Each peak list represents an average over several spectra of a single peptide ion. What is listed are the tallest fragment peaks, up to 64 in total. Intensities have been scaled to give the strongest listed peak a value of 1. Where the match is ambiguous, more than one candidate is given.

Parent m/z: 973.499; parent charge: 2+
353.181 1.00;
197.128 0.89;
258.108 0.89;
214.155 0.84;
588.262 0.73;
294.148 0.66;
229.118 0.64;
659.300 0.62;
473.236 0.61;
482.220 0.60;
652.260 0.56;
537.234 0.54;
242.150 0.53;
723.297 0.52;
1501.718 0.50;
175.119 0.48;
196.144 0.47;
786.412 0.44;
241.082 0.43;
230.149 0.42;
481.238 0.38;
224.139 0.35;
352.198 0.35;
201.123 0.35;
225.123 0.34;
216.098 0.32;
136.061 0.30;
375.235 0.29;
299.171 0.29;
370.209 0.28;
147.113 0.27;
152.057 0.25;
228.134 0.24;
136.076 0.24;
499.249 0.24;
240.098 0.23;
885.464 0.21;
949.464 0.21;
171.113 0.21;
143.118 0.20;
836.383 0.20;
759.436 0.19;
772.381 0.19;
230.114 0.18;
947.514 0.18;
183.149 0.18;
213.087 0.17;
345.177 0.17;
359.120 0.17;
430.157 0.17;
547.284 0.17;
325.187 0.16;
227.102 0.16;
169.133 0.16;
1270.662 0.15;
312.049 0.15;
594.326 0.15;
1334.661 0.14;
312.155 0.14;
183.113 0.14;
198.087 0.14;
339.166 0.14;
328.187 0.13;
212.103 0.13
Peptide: QIQEINTGILIAN[Deamidated]GADM[Oxidation]K
Chance of being right: 99%
Next best: none
Modifications: deamidation on N13 and oxidation on M17 | Calculated monoisotopic mass: 1944.9826 Da | Intensity explained: 64% | Backbone bonds with an ion: 11 of 17 | Protein: Bifunctional protein GlmU (glmU, P0ACC7) | Protein positions: 164-181 | Protein's organism: Escherichia coli | Order taken from the database: Q1-I2, N6-I9, G14-D16
Peaks accounted for:
353.181 1.00 (b3-NH3);
197.128 0.89 (unknown);
258.108 0.89 (int QE);
214.155 0.84 (a2);
588.262 0.73 (y6-CH4SO);
294.148 0.66 (y2);
229.118 0.64 (unknown);
659.300 0.62 (y7-CH4SO);
473.236 0.61 (y5-CH4SO);
482.220 0.60 (b4-NH3);
652.260 0.56 (y6);
537.234 0.54 (y5);
242.150 0.53 (b2);
723.297 0.52 (y7);
1501.718 0.50 (unknown);
175.119 0.48 (unknown);
196.144 0.47 (unknown);
786.412 0.44 (unknown);
241.082 0.43 (unknown);
230.149 0.42 (y2-CH4SO);
481.238 0.38 (b4-H2O);
224.139 0.35 (b2-H2O);
352.198 0.35 (b3-H2O);
201.123 0.35 (unknown);
225.123 0.34 (b2-NH3);
216.098 0.32 (int NT);
136.061 0.30 (unknown);
375.235 0.29 (unknown);
299.171 0.29 (unknown);
370.209 0.28 (b3);
147.113 0.27 (y1);
152.057 0.25 (unknown);
228.134 0.24 (int IN);
136.076 0.24 (unknown);
499.249 0.24 (b4);
240.098 0.23 (int QE-H2O);
885.464 0.21 (y9-CH4SO);
949.464 0.21 (y9);
171.113 0.21 (int GI);
143.118 0.20 (int GI-CO);
836.383 0.20 (y8);
759.436 0.19 (unknown);
772.381 0.19 (y8-CH4SO);
230.114 0.18 (int QE-CO);
947.514 0.18 (unknown);
183.149 0.18 (unknown);
213.087 0.17 (unknown);
345.177 0.17 (y3-CH4SO);
359.120 0.17 (int N[Deamidated]GAD);
430.157 0.17 (unknown);
547.284 0.17 (unknown);
325.187 0.16 (unknown);
227.102 0.16 (unknown);
169.133 0.16 (unknown);
1270.662 0.15 (y13-CH4SO);
312.049 0.15 (unknown);
594.326 0.15 (b5-H2O);
1334.661 0.14 (y13);
312.155 0.14 (unknown);
183.113 0.14 (unknown);
198.087 0.14 (int NT-H2O);
339.166 0.14 (unknown);
328.187 0.13 (unknown);
212.103 0.13 (unknown)

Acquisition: The sample comes from Escherichia coli. Fragmentation used: HCD.